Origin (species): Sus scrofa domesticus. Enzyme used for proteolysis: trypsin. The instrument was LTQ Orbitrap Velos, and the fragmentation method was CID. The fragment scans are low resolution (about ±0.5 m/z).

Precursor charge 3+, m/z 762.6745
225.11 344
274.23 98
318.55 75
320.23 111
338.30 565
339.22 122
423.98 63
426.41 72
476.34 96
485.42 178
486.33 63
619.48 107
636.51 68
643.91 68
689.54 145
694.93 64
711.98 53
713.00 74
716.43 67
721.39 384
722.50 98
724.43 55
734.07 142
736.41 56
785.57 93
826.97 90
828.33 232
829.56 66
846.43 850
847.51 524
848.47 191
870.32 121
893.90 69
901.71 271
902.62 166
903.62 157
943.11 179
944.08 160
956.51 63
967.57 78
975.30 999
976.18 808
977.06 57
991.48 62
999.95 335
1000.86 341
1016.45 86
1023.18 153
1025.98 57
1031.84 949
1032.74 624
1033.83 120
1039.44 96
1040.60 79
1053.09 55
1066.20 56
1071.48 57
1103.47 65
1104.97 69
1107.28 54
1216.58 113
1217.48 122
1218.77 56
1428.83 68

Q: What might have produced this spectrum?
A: SHLFFC[Carbamidomethyl]TREM[Oxidation]DPIC[Carbamidomethyl]GTNGK
Certainty: confident
Alternatives: none

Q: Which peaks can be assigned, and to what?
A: 476.34 [y5] | 636.51 [y6] | 846.43 [y8] | 423.98 [y8(2+)] | 619.48 [y11(2+)] | 901.71 [y15(2+)] | 975.30 [y16(2+)] | 1031.84 [y17(2+)] | 734.07 [y18(3+)] | 225.11 [b2] | 338.30 [b3] | 485.42 [b4] | 320.23 [b3-18] | 711.98 [b11-18(2+)] | 828.33 [y14(2+) or y8-18] | 486.33 [b4 13C] | 847.51 [y8 13C]

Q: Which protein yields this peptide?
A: Sperm-associated acrosin inhibitor (P26461), residues 43 to 61; the same sequence is also encoded elsewhere (other genes: 23).